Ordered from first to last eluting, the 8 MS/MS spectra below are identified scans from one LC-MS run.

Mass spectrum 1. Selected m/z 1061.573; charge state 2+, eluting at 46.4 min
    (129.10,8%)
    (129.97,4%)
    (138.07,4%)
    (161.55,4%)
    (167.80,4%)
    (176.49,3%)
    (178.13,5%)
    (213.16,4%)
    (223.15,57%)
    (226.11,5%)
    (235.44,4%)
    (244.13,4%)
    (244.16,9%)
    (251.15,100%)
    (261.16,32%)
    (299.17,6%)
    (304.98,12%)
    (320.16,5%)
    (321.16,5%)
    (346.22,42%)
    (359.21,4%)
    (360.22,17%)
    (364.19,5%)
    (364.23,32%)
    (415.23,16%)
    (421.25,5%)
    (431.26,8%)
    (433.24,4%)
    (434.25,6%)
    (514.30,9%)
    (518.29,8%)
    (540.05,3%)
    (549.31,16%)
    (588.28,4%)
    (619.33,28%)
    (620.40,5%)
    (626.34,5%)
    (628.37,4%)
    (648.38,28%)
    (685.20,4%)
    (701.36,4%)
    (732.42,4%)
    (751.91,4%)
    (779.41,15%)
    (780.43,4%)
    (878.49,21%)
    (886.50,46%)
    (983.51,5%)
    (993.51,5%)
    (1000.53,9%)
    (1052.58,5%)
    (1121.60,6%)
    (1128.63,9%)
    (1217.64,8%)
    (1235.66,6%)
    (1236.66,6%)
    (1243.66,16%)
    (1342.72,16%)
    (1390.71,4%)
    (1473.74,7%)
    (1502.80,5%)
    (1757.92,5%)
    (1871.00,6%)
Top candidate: HLIGQVMVDKNPGITSAVNK selected as M+1 (firm)
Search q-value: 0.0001
Protein's organism: Mus musculus
Peak annotations: y1-H2O (129.10); a2 (223.15); y2-NH3 (244.13); b2 (251.15); y2 (261.16); internal IGQ (299.17); b3-H2O (346.22); y3 (360.22); b3 (364.23); b4 (421.25); y4 (431.26); y5 (518.29); b5 (549.31); y6 (619.33); b6 (648.38); y7 (732.42); b14++ (751.91); b7 (779.41); b8 (878.49); y9 (886.50); y10-NH3 (983.51); b9 (993.51); y10 (1000.53); b10 (1121.60); y11 (1128.63); b11-H2O (1217.64); b11 (1235.66); b11 isotope (1236.66); y12 (1243.66); y13 (1342.72); y14 (1473.74); b14 (1502.80); y17 (1757.92); y18 (1871.00)

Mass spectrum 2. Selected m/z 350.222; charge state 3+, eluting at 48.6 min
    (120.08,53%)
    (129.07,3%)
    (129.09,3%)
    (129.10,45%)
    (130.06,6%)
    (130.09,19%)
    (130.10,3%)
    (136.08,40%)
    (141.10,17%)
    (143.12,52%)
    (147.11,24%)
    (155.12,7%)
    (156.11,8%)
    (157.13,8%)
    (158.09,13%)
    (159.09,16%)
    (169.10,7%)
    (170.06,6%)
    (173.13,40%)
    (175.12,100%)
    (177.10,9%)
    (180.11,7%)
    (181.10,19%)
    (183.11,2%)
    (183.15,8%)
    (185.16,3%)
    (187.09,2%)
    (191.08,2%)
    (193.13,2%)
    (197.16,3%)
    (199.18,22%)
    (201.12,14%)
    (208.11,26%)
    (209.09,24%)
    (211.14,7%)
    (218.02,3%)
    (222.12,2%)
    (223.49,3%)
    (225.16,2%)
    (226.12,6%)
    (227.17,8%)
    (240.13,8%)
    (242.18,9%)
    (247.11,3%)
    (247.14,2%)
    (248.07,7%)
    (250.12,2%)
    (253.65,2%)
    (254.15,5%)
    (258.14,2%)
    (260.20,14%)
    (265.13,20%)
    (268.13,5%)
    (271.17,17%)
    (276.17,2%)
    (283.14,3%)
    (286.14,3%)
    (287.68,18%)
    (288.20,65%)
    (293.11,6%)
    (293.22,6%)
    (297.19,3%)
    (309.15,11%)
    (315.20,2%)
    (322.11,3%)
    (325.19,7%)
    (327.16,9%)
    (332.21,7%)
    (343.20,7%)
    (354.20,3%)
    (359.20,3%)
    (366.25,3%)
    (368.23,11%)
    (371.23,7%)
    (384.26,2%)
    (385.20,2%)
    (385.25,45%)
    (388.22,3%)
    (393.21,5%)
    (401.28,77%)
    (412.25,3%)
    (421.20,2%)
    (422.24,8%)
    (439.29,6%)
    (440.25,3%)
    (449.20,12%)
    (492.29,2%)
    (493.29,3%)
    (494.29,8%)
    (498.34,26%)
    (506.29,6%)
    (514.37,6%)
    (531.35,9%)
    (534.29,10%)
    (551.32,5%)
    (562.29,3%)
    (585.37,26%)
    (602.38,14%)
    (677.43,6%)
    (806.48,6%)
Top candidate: LKEYLLIR selected as M+1 (firm)
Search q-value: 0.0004
Protein's organism: Mus musculus
Peak annotations: imm Y (136.08); y1-NH3 (158.09); y1 (175.12); b2-NH3 (225.16); b2 (242.18); y2-NH3 (271.17); y2 (288.20); b3-NH3 (354.20); b3 (371.23); y3-NH3 (384.26); y3 (401.28); internal KEY (421.20); y4 (514.37); b4 (534.29); y5 (677.43); y6 (806.48)

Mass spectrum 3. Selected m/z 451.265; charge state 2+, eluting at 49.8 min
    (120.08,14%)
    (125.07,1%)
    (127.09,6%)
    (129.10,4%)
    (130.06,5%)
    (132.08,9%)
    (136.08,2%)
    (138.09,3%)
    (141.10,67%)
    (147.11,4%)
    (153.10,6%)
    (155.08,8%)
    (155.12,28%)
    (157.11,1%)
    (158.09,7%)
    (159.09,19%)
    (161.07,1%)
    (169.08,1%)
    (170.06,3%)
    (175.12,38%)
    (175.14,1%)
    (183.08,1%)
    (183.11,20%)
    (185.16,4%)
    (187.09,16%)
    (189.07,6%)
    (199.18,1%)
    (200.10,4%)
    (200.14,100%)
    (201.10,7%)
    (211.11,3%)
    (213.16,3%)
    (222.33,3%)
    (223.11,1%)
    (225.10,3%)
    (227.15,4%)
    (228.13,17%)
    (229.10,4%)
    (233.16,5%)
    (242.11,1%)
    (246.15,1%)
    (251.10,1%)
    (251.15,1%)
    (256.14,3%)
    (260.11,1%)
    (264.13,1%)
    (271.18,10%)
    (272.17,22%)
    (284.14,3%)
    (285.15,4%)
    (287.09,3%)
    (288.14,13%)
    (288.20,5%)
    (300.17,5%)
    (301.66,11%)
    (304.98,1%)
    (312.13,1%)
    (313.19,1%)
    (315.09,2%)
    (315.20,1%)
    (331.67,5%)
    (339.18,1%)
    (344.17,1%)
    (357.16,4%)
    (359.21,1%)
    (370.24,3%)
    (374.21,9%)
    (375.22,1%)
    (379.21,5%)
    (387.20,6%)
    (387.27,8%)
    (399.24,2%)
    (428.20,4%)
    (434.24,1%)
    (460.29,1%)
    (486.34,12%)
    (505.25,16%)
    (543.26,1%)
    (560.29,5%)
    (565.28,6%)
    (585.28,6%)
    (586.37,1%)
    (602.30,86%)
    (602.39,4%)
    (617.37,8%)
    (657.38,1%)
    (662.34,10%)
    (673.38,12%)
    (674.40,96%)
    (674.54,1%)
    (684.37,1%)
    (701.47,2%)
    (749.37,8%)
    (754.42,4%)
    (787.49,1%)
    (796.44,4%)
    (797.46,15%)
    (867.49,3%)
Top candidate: NIGMVVIR (firm)
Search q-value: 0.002
Protein's organism: Mus musculus
Peak annotations: y1-H2O (157.11); y1-NH3 (158.09); y1 (175.12); a2 (200.14); b2-NH3 (211.11); b2 (228.13); y2-NH3 (271.18); b3 (285.15); internal GMV (288.14); y2 (288.20); y3-NH3 (370.24); internal GMVV (387.20); y3 (387.27); y4 (486.34); y5 (617.37); y6 (674.40)

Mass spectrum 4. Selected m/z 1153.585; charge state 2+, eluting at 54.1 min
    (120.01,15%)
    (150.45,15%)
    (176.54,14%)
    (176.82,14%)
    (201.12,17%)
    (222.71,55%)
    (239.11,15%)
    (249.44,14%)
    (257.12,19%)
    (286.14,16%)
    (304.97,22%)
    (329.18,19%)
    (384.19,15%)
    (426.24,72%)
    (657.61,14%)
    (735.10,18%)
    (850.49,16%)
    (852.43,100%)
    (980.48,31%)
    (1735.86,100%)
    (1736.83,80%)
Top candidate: SLQQLPSQAC(cam)LVQPSGGQPPGR selected as M+1 (good)
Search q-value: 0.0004
Protein's organism: Mus musculus
Peak annotations: b2 (201.12); internal QQ (257.12); b3 (329.18); internal PSQA (384.19); y4 (426.24); y9 (852.43); y10 (980.48); y17 (1735.86)

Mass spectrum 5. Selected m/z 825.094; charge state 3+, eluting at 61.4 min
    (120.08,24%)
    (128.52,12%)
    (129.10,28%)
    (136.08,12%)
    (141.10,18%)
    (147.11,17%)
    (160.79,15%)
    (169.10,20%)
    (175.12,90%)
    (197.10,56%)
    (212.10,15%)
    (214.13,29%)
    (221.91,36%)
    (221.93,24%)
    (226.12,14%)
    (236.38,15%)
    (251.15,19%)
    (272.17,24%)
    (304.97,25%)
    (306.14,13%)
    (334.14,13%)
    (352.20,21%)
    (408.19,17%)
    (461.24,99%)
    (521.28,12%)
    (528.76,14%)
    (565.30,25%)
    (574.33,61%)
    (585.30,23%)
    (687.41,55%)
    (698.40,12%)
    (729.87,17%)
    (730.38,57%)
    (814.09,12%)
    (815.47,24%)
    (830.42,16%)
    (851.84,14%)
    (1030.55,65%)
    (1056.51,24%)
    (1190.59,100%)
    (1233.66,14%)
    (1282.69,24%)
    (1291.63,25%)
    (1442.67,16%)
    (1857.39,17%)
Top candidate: GRPGPGPGPGPELIC(cam)SQQLLGTQR selected as M+1 (good)
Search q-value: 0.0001
Protein's organism: Mus musculus
Peak annotations: y1 (175.12); b2-NH3 (197.10); internal GPG (212.10); b2 (214.13); y4 (461.24); b12++ (528.76); y5 (574.33); b13++ (585.30); y6 (687.41); y7 (815.47); b10 (830.42); y9 (1030.55); b12 (1056.51); y10 (1190.59); b14 (1282.69)

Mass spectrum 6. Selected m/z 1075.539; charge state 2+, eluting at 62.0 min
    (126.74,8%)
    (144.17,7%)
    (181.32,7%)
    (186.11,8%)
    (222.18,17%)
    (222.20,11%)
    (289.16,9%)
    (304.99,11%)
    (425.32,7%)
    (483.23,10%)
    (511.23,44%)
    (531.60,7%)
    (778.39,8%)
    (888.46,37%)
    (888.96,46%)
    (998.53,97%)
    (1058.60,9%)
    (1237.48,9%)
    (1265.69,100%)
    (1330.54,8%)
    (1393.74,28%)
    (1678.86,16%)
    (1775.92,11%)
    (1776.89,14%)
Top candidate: QSGTPPGMGAPGIPGASIVGGAGGR selected as M+1 (good)
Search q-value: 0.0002
Protein's organism: Mus musculus
Peak annotations: y3 (289.16); internal PPGMGA (511.23); y21++ (888.46); y21++ isotope (888.96); y12 (998.53); y15 (1265.69); y17 (1393.74); y20 (1678.86); y21 (1775.92)

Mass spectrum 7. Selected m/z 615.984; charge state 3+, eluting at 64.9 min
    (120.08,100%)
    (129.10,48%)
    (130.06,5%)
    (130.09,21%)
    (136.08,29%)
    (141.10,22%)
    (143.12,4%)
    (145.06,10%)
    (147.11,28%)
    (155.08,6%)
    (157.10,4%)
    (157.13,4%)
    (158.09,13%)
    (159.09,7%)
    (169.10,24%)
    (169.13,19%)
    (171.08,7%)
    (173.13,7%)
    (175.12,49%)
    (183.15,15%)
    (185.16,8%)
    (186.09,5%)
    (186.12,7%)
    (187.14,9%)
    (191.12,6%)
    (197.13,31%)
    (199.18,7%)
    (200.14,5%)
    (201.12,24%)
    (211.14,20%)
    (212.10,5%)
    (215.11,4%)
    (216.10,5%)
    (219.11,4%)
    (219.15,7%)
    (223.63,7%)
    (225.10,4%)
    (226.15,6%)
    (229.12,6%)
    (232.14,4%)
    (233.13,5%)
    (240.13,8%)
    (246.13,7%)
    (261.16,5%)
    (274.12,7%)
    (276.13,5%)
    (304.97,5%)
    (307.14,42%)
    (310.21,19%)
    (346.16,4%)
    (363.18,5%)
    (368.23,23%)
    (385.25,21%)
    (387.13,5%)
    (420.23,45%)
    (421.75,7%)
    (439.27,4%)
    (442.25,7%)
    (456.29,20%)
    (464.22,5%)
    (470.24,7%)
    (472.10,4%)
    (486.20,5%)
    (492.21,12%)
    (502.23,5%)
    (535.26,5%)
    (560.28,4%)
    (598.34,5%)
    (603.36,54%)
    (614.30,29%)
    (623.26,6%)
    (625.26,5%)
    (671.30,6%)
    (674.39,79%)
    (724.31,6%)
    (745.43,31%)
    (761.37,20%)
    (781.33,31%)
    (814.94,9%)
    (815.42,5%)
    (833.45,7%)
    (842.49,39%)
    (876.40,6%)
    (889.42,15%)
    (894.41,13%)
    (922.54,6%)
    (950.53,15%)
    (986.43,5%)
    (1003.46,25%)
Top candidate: KPEC(cam)VFQNPAAFAPLR selected as M+1 (firm)
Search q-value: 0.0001
Protein's organism: Mus musculus
Peak annotations: imm F (120.08); y1-NH3 (158.09); b3-H2O++ (169.10); y1 (175.12); internal PL-CO (183.15); internal AF-CO (191.12); internal PL (211.14); internal NP (212.10); internal AF (219.11); b2 (226.15); internal PAA (240.13); internal FQ (276.13); y3-NH3 (368.23); y3 (385.25); internal PEC(cam) (387.13); y8++ (421.75); y4-NH3 (439.27); y4 (456.29); internal PEC(cam)V (486.20); b8++ (502.23); y5 (603.36); b5 (614.30); y6 (674.39); y7 (745.43); b6 (761.37); y8 (842.49); b7 (889.42); b8-NH3 (986.43); b8 (1003.46)

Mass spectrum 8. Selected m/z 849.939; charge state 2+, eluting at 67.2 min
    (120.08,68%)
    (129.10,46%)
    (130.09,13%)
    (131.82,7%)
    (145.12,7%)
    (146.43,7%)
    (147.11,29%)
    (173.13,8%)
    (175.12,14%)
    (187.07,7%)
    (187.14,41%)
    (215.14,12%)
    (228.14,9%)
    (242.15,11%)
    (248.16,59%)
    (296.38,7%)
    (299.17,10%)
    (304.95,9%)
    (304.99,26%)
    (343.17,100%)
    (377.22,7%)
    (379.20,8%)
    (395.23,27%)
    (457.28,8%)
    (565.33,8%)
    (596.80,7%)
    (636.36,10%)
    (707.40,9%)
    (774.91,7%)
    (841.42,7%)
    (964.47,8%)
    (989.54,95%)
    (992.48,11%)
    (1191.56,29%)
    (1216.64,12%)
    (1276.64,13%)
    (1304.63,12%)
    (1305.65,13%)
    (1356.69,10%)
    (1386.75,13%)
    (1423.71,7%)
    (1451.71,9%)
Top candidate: RAN(deam)NTTYGLAAGLFTK (firm)
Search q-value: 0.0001
Protein's organism: Mus musculus
Peak annotations: imm F (120.08); y1-H2O (129.10); y1-NH3 (130.09); y1 (147.11); internal AN(deam) (187.07); b2 (228.14); internal GLA (242.15); y2 (248.16); b3 (343.17); y3-H2O (377.22); y3 (395.23); y5 (565.33); y6 (636.36); y7 (707.40); precursor-NH3++ (841.42); a9 (964.47); b9 (992.48); b12 (1191.56); b13 (1304.63); b13 isotope (1305.65); y13 (1356.69); b14 (1451.71)

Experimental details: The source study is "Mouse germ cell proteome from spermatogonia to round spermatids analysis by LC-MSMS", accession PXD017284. Material from Mus musculus was analysed. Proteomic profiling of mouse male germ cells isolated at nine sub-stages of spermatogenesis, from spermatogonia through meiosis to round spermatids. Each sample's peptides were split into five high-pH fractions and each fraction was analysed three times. The protease used was trypsin. How were the spectra acquired? On Q Exactive HF, using HCD.